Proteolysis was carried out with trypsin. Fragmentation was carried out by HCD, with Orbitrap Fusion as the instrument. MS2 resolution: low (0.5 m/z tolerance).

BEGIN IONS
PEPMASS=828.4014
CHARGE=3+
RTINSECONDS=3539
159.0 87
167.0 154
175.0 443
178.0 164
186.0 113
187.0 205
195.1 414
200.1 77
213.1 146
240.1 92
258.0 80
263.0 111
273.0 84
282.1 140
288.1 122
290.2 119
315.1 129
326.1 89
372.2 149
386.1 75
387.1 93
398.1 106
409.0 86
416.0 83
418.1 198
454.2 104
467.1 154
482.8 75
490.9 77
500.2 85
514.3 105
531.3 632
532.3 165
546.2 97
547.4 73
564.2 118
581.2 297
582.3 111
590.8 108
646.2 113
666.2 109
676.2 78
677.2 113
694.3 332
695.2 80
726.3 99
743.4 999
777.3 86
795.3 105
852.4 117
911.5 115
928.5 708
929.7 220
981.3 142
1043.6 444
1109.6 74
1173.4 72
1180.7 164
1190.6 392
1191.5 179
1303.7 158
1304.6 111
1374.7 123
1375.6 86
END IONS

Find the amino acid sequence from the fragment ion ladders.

Converting the precursor at m/z 828.4014 (3+) to neutral mass gives 2482.182 Da.

y series (read from the C-terminus; start 19.018, water plus a proton):
y1 175.0: +156.0 = R
y2 290.2: +115.2 = D
y3 418.1: +127.9 = K/Q
y4 531.3: +113.2 = L/I
y5 646.2: +114.9 = D
y6 743.4: +97.2 = P
y8 928.5: +185.1 = a gap consistent with A + N, or G + K/Q
y9 1043.6: +115.1 = D
y10 1190.6: +147.0 = F
y11 1303.7: +113.1 = L/I
y12 1374.7: +71.0 = A
Last y -> MH+ (whole peptide): 1108.5 = residues not identified by this step

b ions in order from the N-terminus, measured from a proton (1.007):
b2 195.1: +194.1 = a gap consistent with G + H, or P + P
b3 282.1: +87.0 = S
b5 467.1: +185.0 = a gap consistent with A + N, or G + K/Q
b6 581.2: +114.1 = N
b7 694.3: +113.1 = L/I
b8 795.3: +101.0 = T
b9 852.4: +57.1 = G
b10 981.3: +128.9 = E
b11 1109.6: +128.3 = K/Q

Result: <194.1>S<185.0>NLTGE(K/Q)ALFD<185.1>PDL(K/Q)DR, incomplete where a mass is shown. I and L are not distinguished.

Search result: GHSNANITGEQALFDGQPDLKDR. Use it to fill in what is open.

GH weighs 194.080, for the gap of 194.1.
NA weighs 185.080, for the gap of 185.0.
GQ weighs 185.080, for the gap of 185.1.
The whole peptide comes to 2482.184 Da, against 2482.182 measured.

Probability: 99%
Ions assigned: y_1 +R at 175.0; y_2 +D at 290.2; y_3 +K at 418.1; y_4 +L at 531.3; y_5 +D at 646.2; y_6 +P at 743.4; y_6++ at 372.2; y_8 +GQ at 928.5; y_9 +D at 1043.6; y_10 +F at 1190.6; y_11 +L at 1303.7; y_12 +A at 1374.7; b_2 +GH at 195.1; b_3 +S at 282.1; b_5 +NA at 467.1; b_6 +N at 581.2; b_7 +I at 694.3; b_8 +T at 795.3; b_9 +G at 852.4; b_10 +E at 981.3; b_11 +Q at 1109.6; b_12++ +A at 590.8; y_4-NH3 at 514.3; y_10-NH3 at 1173.4; b_6-NH3 at 564.2; b_7-H2O at 676.2; b_8-H2O at 777.3; a_2 at 167.0; y_4 isotope at 532.3; b_6 isotope at 582.3; b_7 isotope at 695.2; y_10 isotope at 1191.5; y_11 isotope at 1304.6; y_12 isotope at 1375.6